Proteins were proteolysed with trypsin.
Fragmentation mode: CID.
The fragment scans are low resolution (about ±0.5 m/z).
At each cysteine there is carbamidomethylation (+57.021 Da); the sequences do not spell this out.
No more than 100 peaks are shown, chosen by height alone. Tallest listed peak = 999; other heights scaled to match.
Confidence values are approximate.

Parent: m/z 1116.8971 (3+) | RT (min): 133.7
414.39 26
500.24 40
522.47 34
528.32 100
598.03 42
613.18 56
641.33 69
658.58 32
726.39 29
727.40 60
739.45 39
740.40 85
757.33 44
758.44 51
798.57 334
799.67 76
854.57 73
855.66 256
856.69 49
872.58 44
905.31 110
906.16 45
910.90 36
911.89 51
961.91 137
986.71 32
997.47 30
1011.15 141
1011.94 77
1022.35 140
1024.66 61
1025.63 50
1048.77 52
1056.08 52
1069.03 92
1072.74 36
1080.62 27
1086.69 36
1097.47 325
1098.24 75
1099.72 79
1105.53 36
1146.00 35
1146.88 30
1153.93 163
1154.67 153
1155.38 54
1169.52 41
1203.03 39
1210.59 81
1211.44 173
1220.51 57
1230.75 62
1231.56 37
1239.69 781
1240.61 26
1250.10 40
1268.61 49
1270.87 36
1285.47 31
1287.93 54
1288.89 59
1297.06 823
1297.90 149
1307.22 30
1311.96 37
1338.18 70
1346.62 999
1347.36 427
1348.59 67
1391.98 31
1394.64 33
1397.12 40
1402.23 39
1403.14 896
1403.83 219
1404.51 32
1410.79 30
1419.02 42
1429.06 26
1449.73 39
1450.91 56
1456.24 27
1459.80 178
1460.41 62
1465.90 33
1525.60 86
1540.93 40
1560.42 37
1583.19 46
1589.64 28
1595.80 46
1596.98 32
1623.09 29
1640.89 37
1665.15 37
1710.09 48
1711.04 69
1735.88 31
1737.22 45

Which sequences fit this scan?
1. QGDMIIVDGLNGDVIVNPTEDELIAYQDK[+8.0142]R[+10.0083] [very high, 99%]

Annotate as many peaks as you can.
y24++	1346.62
y25++	1403.14
y23++	1297.06
y6 or y13++	798.57
y19++	1097.47
y14++	855.66
y17++	1011.15
y16++	961.91
y15++	905.31
b5-NH3	528.32
y18++	1069.03
b7-NH3	740.40
y21++ or b23-H2O++	1210.59
y5	727.40
y10	1268.61
y13	1595.80
b7	757.33
y13 M+1	1596.98

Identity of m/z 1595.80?
At m/z 1595.80 the ion is y13, which denotes the last 13 residues (PTEDELIAYQDKR), charge 1+.